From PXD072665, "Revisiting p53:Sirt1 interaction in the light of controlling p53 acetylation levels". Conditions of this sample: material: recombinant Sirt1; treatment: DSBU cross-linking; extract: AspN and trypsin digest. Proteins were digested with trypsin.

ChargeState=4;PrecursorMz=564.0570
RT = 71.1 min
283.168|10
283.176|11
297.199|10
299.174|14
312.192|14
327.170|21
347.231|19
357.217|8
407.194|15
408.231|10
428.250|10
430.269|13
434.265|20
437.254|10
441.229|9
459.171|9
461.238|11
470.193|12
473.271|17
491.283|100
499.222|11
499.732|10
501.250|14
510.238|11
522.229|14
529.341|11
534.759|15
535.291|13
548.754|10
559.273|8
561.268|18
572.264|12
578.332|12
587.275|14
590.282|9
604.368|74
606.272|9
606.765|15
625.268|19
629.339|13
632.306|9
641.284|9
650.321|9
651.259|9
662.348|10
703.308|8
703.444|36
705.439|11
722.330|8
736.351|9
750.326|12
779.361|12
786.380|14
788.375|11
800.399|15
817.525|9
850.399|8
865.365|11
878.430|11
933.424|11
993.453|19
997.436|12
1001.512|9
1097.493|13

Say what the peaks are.
347.231  y3 +SLK
434.265  y4 +S
491.283  y5 +G
604.368  y6 +I
703.444  y7 +V
510.238  b4
625.268  b5 +D
997.436  b8 +KDE
499.222  b8²⁺
548.754  b9²⁺ +V
606.272  b10²⁺ +D
473.271  y5-H2O
283.176  b3-CH4SO
561.268  b5-CH4SO
357.217  int. VIGS
407.194  int. KYD
459.171  int. DEVD
535.291  int. KYDK

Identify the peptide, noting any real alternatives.
AM(+15.99)KYDKDEVDLLIVIGSSLK - firm

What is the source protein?
NAD-dependent protein deacetylase sirtuin-1 (SIRT1, Q96EB6), residues 425 to 444.

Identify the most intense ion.
m/z 491.283 is y5: the last 5 residues (GSSLK), charge 1+.

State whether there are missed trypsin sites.
Missed sites: 2, after K3 and K6.

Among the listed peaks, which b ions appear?
b4, b5, b8, b9 and b10.